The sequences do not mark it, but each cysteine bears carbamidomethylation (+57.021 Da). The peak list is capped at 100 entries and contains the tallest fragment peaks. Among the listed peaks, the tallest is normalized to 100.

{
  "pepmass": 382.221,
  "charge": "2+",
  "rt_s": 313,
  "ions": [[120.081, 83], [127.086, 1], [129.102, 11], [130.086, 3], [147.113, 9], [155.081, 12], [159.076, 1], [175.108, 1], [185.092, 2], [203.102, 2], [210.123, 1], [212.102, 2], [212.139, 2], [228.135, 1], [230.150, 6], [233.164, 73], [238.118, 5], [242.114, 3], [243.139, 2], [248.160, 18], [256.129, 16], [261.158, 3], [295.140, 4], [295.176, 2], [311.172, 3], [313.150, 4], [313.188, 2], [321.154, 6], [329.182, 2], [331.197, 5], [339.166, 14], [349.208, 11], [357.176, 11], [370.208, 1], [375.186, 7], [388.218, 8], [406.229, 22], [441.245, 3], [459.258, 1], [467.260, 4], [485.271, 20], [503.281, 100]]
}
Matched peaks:
  147.113 y1 +K
  248.160 y2 +T
  349.208 y3 +T
  406.229 y4 +G
  503.281 y5 +P
  261.158 b2 +FI
  129.102 y1-H2O
  130.086 y1-NH3
  230.150 y2-H2O
  331.197 y3-H2O
  388.218 y4-H2O
  485.271 y5-H2O
  243.139 y5-H2O 2+
  233.164 a2
  127.086 int(PG-CO)
  155.081 int(PG)
  159.076 int(GT)
  175.108 int(TT-CO)
  185.092 int(TT-H2O)
  203.102 int(TT)
  238.118 int(PGT-H2O)
  256.129 int(PGT)
  357.176 int(PGTT)
  120.081 immonium F
Top hit: FIPGTTK [0.95]
Mods: none | Elemental formula: C36H58N8O10 | Matched intensity: 87% | Bonds covered: 5 of 6 | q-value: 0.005 | Observed mass: 762.427 Da

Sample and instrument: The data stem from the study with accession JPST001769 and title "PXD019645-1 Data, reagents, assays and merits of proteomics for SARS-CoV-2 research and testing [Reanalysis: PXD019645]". Protein cleavage by trypsin. Measured on Orbitrap Fusion Lumos.